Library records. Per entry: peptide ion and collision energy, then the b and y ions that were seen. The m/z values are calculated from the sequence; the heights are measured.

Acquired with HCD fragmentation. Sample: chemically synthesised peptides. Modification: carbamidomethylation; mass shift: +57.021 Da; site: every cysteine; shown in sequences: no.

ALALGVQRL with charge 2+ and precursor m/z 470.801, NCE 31
185.128|610 = b2
256.166|360 = b3
288.203|20 = y2
343.221|60 = y6++
416.262|100 = y3
515.330|110 = y4
572.352|1000 = y5
685.436|460 = y6
756.473|780 = y7
869.557|10 = y8

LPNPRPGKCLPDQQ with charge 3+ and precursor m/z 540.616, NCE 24
147.076|632 = y1
211.144|184 = b2
275.135|105 = y2
325.187|79 = b3
487.215|105 = y4
510.774|53 = b9++
567.316|105 = b10++
648.330|526 = y11++
673.356|316 = b12++
705.351|763 = y12++
737.385|474 = b13++
753.878|1000 = y13++

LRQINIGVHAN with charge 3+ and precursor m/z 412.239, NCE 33
133.061|450 = y1
199.629|120 = b3++
204.098|70 = y2
249.127|20 = y5++
256.171|20 = b4++
270.192|460 = b2
305.669|30 = y6++
313.193|100 = b5++
341.157|900 = y3
369.735|20 = b6++
398.251|1000 = b3
440.225|160 = y4
497.247|730 = y5
511.335|460 = b4
610.331|140 = y6
625.378|850 = b5
724.374|30 = y7

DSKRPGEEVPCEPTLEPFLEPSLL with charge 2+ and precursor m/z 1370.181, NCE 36
245.186|180 = y2
332.218|70 = y3
429.271|1000 = y4
487.262|530 = b4
558.313|80 = y5
584.315|30 = b5
692.812|30 = b12++
770.379|40 = b7
791.862|40 = b14++
848.404|50 = b15++
899.422|130 = b8
912.925|130 = b16++
915.519|170 = y8
961.452|30 = b17++
998.490|250 = b9
1034.986|50 = b18++
1044.561|10 = y9
1091.528|60 = b19++
1156.049|100 = b20++
1384.616|30 = b12

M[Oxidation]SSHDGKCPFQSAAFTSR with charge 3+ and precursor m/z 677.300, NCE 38
175.119|330 = y1
235.075|140 = b2
262.151|90 = y2
322.107|70 = b3
363.199|110 = y3
459.166|30 = b4
510.267|200 = y4
556.280|30 = y10++
574.193|90 = b5
581.304|320 = y5
631.214|20 = b6
652.341|380 = y6
739.373|1000 = y7
759.309|70 = b7
867.432|590 = y8
1014.500|210 = y9
1111.553|330 = y10
1271.584|60 = y11

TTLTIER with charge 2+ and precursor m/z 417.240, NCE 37
175.119|800 = y1
203.103|40 = b2
304.162|60 = y2
417.246|1000 = y3
518.293|170 = y4
631.377|150 = y5
732.425|20 = y6

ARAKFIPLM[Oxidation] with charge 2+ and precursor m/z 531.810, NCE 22
166.053|300 = y1
279.137|40 = y2
376.190|810 = y3
392.745|60 = b7++
427.278|40 = b4
449.287|500 = b8++
489.274|50 = y4
574.346|40 = b5
687.430|1000 = b6
784.483|40 = b7
835.475|30 = y7
897.567|240 = b8

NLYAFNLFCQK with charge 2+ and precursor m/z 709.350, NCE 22
147.113|260 = y1
228.134|830 = b2
391.198|600 = b3
435.202|180 = y3
462.235|170 = b4
582.270|310 = y4
595.787|440 = y9++
652.329|270 = y10++
695.354|210 = y5
809.397|380 = y6
836.430|120 = b7
956.466|650 = y7
1027.503|900 = y8
1190.566|1000 = y9

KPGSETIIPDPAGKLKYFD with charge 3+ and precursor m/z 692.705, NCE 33
134.045|160 = y1
226.155|150 = b2
281.113|200 = y2
283.176|50 = b3
435.740|60 = y7++
462.263|60 = b9++
471.258|70 = y8++
519.777|1000 = b10++
568.303|60 = b11++
572.271|130 = y4
577.298|60 = y10++
600.299|240 = b6
625.824|220 = y11++
696.380|80 = b14++
713.383|960 = b7
813.451|60 = y6
826.467|780 = b8
870.472|200 = y7
898.501|50 = b17++
923.520|60 = b9
941.509|100 = y8
1038.562|810 = y9
1135.599|60 = b11
1153.589|50 = y10
1250.642|170 = y11

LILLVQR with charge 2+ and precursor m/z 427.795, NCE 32
175.119|90 = y1
227.175|280 = b2
303.178|40 = y2
340.259|30 = b3
402.246|190 = y3
515.330|300 = y4
628.414|1000 = y5
741.498|80 = y6

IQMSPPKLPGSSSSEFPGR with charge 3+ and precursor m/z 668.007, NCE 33
175.119|70 = y1
242.150|580 = b2
329.193|130 = y3
373.190|30 = b3
476.262|180 = y4
554.257|140 = y11++
605.304|70 = y5
610.799|30 = y12++
692.336|130 = y6
723.373|90 = y14++
771.899|1000 = y15++
779.368|90 = y7
815.415|120 = y16++
866.400|80 = y8
880.935|90 = y17++
895.507|50 = b8
953.432|60 = y9
1010.454|120 = y10
1107.506|870 = y11
1220.591|130 = y12
1348.686|30 = y13
1445.738|70 = y14